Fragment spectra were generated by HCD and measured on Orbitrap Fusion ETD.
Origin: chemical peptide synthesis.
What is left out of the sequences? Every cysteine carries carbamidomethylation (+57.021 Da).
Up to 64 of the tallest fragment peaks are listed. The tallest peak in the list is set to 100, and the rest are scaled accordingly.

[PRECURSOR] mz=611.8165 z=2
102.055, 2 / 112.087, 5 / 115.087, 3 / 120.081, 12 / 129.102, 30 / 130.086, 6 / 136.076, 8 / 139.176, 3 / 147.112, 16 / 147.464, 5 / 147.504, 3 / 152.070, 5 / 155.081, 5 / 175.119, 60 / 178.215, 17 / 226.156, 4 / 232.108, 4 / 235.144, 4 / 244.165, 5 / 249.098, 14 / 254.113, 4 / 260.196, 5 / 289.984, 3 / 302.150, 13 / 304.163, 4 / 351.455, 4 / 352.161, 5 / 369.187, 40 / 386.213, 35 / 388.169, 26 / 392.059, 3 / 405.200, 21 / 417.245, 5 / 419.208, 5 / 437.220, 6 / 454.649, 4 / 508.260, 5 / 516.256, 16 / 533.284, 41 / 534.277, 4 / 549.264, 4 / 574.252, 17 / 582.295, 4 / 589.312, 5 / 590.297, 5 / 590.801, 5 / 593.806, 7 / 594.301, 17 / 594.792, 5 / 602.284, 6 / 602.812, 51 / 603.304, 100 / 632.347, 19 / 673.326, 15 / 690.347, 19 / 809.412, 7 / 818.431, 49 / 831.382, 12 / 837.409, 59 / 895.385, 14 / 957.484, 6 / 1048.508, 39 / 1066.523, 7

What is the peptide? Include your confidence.
[Gln->pyro-Glu]-QHRWVFPNR 0.99

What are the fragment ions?
175.119 -> y1, 386.213 -> y3, 533.284 -> y4, 632.347 -> y5, 818.431 -> y6, 249.098 -> b2, 405.200 -> b3, 690.347 -> b5, 837.409 -> b6, 419.208 -> b6++, 1048.508 -> b8, 369.187 -> y3-NH3, 516.256 -> y4-NH3, 388.169 -> b3-NH3, 574.252 -> b4-NH3, 673.326 -> b5-NH3, 809.412 -> a6, 602.812 -> precursor-H2O++, 603.304 -> precursor-NH3++, 112.087 -> immonium R-NH3, 120.081 -> immonium F